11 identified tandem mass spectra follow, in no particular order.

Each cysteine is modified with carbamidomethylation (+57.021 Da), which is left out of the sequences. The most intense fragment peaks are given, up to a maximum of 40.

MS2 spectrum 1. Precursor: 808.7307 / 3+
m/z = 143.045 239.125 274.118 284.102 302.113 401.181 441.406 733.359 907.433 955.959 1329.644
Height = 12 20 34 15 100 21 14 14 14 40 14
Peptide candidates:
- DWVIPPINCPENQKGEFPQR - 90%
Elemental formula: C108H162N30O32S; Calculated monoisotopic mass: 2423.1692 Da; Backbone bonds with an ion: 6 of 19
Peak labels:
274.118,a2
284.102,b2-H2O
302.113,b2
401.181,b3
733.359,y6
907.433,y15²⁺
955.959,y16²⁺
1329.644,y11

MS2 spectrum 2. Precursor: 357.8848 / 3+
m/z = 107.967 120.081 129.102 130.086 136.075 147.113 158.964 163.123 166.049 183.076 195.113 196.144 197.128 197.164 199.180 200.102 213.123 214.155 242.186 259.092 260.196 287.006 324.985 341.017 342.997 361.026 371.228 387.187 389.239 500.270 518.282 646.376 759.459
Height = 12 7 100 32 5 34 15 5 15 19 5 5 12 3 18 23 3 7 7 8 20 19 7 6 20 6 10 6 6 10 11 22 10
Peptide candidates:
- AQLLKEELK - 99%
Elemental formula: C48H86N12O15; Calculated monoisotopic mass: 1070.6336 Da; Backbone bonds with an ion: 7 of 8
Peak labels:
129.102,y1-H2O
130.086,y1-NH3
147.113,y1
183.076,b2-NH3
200.102,b2
242.186,y2-H2O
259.092,int. EE
260.196,y2
371.228,y3-H2O
387.187,int. KEE
389.239,y3
500.270,y4-H2O
518.282,y4
646.376,y5
759.459,y6

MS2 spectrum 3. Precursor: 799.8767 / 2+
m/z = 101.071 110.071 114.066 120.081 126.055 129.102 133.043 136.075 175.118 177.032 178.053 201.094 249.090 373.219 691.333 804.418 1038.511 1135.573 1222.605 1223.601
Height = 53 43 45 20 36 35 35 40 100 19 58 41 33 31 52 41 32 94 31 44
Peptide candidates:
- M(ox)TQSPSFLSASVGDR - 99%
Elemental formula: C66H107N19O25S; Calculated monoisotopic mass: 1597.7406 Da; Backbone bonds with an ion: 7 of 14
Peak labels:
101.071,imm. Q
120.081,imm. F
175.118,y1
249.090,b2
691.333,y7
804.418,y8
1038.511,y10
1135.573,y11
1222.605,y12
1223.601,y12+i

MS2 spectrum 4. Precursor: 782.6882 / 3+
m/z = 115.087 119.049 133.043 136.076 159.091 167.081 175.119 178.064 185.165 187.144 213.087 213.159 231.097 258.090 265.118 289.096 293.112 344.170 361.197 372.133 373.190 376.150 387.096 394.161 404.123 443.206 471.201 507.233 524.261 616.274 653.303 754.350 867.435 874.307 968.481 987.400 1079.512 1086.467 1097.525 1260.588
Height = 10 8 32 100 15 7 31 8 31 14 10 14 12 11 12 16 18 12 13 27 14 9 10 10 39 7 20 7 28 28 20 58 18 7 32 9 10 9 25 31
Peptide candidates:
- LVCQDPCNVYETLTEYWR - 99%
Elemental formula: C103H152N26O33S2; Calculated monoisotopic mass: 2345.0457 Da; Backbone bonds with an ion: 13 of 17
Peak labels:
133.043,imm. C(cam)
136.076,imm. Y
159.091,imm. W
175.119,y1
185.165,a2
213.087,int. DP
213.159,b2
231.097,int. ET
258.090,int. PC
265.118,int. YE-CO
289.096,int. CQ
293.112,int. YE
344.170,y2-NH3
361.197,y2
372.133,int. PCN
373.190,b3
376.150,int. YET-H2O
394.161,int. YET
404.123,int. CQD
471.201,int. PCNV
507.233,y3-NH3
524.261,y3
616.274,b5
653.303,y4
754.350,y5
867.435,y6
968.481,y7
987.400,b8
1079.512,y8-H2O
1086.467,b9
1097.525,y8
1260.588,y9

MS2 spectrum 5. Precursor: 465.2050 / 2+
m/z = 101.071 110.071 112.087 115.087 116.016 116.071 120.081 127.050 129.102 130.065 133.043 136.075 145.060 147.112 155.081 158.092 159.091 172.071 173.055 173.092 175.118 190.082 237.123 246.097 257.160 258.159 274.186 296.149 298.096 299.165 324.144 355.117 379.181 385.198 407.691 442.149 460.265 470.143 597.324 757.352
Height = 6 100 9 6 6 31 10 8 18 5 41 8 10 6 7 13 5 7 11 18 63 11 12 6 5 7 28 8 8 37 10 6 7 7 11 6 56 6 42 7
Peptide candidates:
- DGCHWVR - 99%
Elemental formula: C39H56N14O11S; Calculated monoisotopic mass: 928.3974 Da; Backbone bonds with an ion: 6 of 6
Peak labels:
110.071,imm. H
112.087,imm. R-NH3
133.043,imm. C(cam)
145.060,a2
158.092,y1-NH3
159.091,imm. W
173.055,b2
175.118,y1
257.160,y2-NH3
274.186,y2
296.149,int. HW-CO
298.096,int. CH
299.165,y4²⁺
324.144,int. HW
355.117,int. GCH
379.181,y5²⁺
407.691,y6²⁺
442.149,a4
460.265,y3
470.143,b4
597.324,y4
757.352,y5

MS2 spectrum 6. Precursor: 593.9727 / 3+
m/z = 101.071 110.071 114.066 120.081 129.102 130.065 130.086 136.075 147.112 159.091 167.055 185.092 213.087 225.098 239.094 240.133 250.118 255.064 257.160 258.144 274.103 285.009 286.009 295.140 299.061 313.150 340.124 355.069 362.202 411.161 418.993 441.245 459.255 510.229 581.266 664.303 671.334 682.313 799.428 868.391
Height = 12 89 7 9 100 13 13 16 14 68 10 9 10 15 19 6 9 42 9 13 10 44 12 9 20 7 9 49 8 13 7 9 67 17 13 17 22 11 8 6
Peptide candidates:
- HSDAVATWLKPDPSQK - 99%
Elemental formula: C79H122N22O25; Calculated monoisotopic mass: 1778.8951 Da; Backbone bonds with an ion: 12 of 15
Peak labels:
101.071,imm. Q
110.071,imm. H
129.102,y1-H2O
130.086,y1-NH3
147.112,y1
159.091,imm. W
185.092,int. PS
213.087,int. PD
225.098,b2
257.160,y2-H2O
258.144,y2-NH3
274.103,int. SDA
295.140,int. PSQ-H2O
313.150,int. PSQ
340.124,b3
362.202,y3
411.161,b4
441.245,y4-H2O
459.255,y4
510.229,b5
581.266,b6
664.303,b7-H2O
671.334,y6
682.313,b7
799.428,y7
868.391,b8

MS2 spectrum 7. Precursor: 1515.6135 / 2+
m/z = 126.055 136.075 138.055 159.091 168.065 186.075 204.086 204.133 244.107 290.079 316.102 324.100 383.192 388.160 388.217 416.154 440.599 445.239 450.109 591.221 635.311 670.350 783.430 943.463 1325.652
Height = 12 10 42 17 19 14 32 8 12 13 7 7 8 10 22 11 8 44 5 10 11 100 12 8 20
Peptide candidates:
- GDGWYCECSPGFCEPGLDCLPQGPSGK - 90%
Elemental formula: C128H184N34O44S4; Calculated monoisotopic mass: 3029.2089 Da; Backbone bonds with an ion: 8 of 26
Peak labels:
136.075,imm. Y
159.091,imm. W
204.133,y2
244.107,int. GW
290.079,int. CE
324.100,int. YC
383.192,int. PGLD
388.160,a4
388.217,y4
416.154,b4
445.239,y5
450.109,int. CEC
591.221,int. PGFCE
670.350,y7
783.430,y8
943.463,y9
1325.652,y13

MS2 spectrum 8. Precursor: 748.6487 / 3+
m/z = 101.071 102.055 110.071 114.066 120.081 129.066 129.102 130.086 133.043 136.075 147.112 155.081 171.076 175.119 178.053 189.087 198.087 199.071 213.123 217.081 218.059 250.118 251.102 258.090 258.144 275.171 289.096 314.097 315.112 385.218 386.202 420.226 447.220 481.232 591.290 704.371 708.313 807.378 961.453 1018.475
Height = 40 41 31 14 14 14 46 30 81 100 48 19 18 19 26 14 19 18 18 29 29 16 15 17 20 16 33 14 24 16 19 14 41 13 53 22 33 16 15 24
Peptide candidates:
- EDSCQLNYSEGPCLGMQQK - 90%
Elemental formula: C90H142N26O35S3; Calculated monoisotopic mass: 2242.9293 Da; Backbone bonds with an ion: 6 of 18
Peak labels:
101.071,imm. Q
102.055,a1
129.102,y1-H2O
130.086,y1-NH3
133.043,imm. C(cam)
136.075,imm. Y
147.112,y1
155.081,int. GP
217.081,a2
251.102,int. YS
258.090,int. PC
258.144,y2-NH3
275.171,y2
289.096,int. CQ
314.097,b3-H2O
315.112,int. GPC
385.218,y3-H2O
386.202,y3-NH3
481.232,y8²⁺
591.290,y5
704.371,y6
961.453,y8
1018.475,y9

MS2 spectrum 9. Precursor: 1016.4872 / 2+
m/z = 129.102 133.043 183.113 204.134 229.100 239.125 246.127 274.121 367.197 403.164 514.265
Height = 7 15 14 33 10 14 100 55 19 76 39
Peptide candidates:
- CLEVTGTDQSSNLIFYGK - 90%
Elemental formula: C88H138N22O31S; Calculated monoisotopic mass: 2030.9619 Da; Backbone bonds with an ion: 5 of 17
Peak labels:
129.102,y1-H2O
133.043,a1
204.134,y2
246.127,a2
274.121,b2
367.197,y3
403.164,b3
514.265,y4

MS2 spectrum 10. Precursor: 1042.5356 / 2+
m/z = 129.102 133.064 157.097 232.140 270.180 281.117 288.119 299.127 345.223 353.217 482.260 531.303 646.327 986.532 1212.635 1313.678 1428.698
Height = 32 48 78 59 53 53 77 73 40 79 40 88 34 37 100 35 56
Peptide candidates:
- RITEGVDTPEGLAVDWIGR - 90%
Elemental formula: C91H146N26O30; Calculated monoisotopic mass: 2083.0698 Da; Backbone bonds with an ion: 8 of 18
Peak labels:
129.102,int. GV-CO
157.097,int. GV
232.140,y2
288.119,int. TEG
345.223,y3
531.303,y4
646.327,y5
986.532,y9
1212.635,y11
1313.678,y12
1428.698,y13

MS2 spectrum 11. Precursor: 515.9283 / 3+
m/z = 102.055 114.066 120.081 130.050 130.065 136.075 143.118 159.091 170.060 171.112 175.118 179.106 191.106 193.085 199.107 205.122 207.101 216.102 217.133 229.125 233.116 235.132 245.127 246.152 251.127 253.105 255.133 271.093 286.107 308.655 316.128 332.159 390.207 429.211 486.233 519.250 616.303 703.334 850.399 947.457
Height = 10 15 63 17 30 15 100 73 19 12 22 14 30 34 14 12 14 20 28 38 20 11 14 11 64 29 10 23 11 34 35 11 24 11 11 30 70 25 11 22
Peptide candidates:
- GIWELPFSPENTR - 99%
Elemental formula: C71H104N18O21; Calculated monoisotopic mass: 1544.7623 Da; Backbone bonds with an ion: 9 of 12
Peak labels:
102.055,imm. E
120.081,imm. F
143.118,a2
159.091,imm. W
171.112,b2
175.118,y1
217.133,int. PF-CO
245.127,int. PF
251.127,y4-H2O²⁺
308.655,y5²⁺
316.128,int. WE
332.159,int. PFS
390.207,y3
429.211,int. IWE
486.233,b4
519.250,y4
616.303,y5
703.334,y6
850.399,y7
947.457,y8

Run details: The biological material was derived from Rattus norvegicus. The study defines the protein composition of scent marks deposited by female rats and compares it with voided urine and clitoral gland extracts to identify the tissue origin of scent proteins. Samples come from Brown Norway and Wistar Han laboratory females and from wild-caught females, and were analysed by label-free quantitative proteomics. The sample was digested using trypsin.